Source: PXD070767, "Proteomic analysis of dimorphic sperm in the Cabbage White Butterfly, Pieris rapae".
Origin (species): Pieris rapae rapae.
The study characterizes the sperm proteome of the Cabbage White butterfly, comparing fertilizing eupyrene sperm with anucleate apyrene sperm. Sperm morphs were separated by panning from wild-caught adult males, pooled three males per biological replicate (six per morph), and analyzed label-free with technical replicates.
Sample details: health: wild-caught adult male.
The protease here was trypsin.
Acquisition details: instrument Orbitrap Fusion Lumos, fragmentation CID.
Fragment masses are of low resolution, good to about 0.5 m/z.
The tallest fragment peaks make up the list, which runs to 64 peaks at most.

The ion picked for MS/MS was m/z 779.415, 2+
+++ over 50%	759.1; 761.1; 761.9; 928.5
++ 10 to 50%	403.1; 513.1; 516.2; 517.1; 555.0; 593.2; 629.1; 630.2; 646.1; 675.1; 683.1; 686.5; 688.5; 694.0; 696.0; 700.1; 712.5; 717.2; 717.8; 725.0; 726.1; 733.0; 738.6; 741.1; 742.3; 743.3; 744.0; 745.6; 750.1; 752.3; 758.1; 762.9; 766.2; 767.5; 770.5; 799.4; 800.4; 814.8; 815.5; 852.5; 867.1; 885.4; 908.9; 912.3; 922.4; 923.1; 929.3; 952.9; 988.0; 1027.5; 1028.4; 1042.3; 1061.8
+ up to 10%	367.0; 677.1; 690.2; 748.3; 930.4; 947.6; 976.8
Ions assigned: y3+ +LDR = 403.1, y4+ +L = 516.2, y6+ +LL = 742.3, y7+ +G = 799.4, y8+ +I = 912.3, y9+ +D = 1027.5, y12++ +PDF = 694.0, b5+ = 646.1, b6+ +I = 759.1, b9+ +GLL = 1042.3, b3-NH3+ = 367.0, b4-H2O+ = 513.1, b6-H2O+ = 741.1, y5+ or b5-NH3+ = 629.1, prec-H2O++ = 770.5, y4+ iso1 = 517.1, y7+ iso1 = 800.4, y9+ iso1 = 1028.4
Plausible peptides:
1. (cam)-NPDFDIGLLLLDR, fairly confident
Mods: carbamidomethylation on the N-terminus
Monoisotopic mass: 1556.8199 Da
Explained intensity: 32%
Backbone bonds with an ion: 7 of 12
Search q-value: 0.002
Order taken from the database: P2-F4, L11-R13